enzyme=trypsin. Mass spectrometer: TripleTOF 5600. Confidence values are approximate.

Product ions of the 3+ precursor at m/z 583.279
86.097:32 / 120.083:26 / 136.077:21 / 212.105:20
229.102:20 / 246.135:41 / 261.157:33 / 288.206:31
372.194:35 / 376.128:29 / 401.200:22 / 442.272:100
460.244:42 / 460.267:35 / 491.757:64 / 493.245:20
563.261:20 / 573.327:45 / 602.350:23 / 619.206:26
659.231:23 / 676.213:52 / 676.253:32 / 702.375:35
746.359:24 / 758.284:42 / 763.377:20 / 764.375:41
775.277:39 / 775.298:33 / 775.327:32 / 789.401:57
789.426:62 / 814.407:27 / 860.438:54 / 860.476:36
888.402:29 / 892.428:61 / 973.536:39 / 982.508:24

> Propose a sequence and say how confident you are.
C(cam)SQDQGVLASELAQNK, very high, 99%

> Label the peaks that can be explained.
86.097 = L/I immonium, 261.157 = y2, 372.194 = y3-NH3, 376.128 = b3, 401.200 = LASE internal, 460.244 = y4, 573.327 = y5, 619.206 = b5, 702.375 = y6, 758.284 = b7-NH3, 775.298 = b7, 789.401 = y7, 860.438 = y8, 888.402 = b8, 973.536 = y9

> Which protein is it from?
Coiled-coil domain-containing protein 86 (CCDC86, Q9H6F5), residues 127 to 142.

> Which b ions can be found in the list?
b3, b5, b7 and b8.

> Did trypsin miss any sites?
None present.